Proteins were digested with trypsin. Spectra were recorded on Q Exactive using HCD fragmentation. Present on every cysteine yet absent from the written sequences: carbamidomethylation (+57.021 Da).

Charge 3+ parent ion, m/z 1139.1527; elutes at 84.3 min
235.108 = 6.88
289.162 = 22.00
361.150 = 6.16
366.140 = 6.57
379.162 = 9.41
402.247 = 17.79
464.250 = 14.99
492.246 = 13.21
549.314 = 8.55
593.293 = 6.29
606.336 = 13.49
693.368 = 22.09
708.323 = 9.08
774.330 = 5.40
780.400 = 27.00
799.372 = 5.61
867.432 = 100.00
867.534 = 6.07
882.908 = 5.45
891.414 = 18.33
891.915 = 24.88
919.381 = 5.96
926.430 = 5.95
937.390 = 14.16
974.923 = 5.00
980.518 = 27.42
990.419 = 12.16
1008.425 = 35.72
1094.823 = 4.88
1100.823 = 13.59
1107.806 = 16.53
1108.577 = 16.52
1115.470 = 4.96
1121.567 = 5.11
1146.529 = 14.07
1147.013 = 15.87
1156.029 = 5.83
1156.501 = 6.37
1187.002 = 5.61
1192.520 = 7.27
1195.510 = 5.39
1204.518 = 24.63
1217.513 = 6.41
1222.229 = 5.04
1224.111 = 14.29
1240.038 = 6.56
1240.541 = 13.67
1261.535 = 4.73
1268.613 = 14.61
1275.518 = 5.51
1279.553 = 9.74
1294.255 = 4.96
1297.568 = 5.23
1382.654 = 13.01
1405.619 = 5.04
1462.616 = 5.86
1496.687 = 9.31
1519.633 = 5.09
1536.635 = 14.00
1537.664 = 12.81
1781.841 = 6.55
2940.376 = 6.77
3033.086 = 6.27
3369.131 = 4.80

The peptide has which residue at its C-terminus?
Arginine (R).

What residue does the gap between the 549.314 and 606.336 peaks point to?
Difference 57.022, in line with glycine (G) (residue mass 57.021).

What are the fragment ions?
289.162 y2 +NR, 402.247 y3 +L, 549.314 y4 +F, 606.336 y5 +G, 693.368 y6 +S, 780.400 y7 +S, 867.432 y8 +S, 980.518 y9 +I, 1108.577 y10 +Q, 1268.613 y11 +C, 1382.654 y12 +N, 1496.687 y13 +N, 799.372 y14^2 +T, 1781.841 y16 +PS, 891.414 y16^2, 974.923 y17^2 +S(ph), 1204.518 y22^2, 1240.038 y23^2 +A, 1462.616 y28^2, 1115.470 y32^3, 235.108 b2 +AY, 379.162 b4 +SG, 492.246 b5 +I, 593.293 b6 +T, 708.323 b7 +D, 937.390 b10 +GGD, 1008.425 b11 +A, 1192.520 b13 +PS, 1279.553 b14 +S, 882.908 y16-17^2, 1195.510 y22-18^2, 361.150 b4-18, 919.381 b10-18, 990.419 b11-18, 1261.535 b14-18, 1536.635 b17-98, 464.250 a5, 891.915 y16^2 iso1, 1240.541 y23^2 iso1

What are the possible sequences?
  AYSGITDGGDAPSSSTS(ph)PSTNNCQISSSGFLNR (confidence 85%)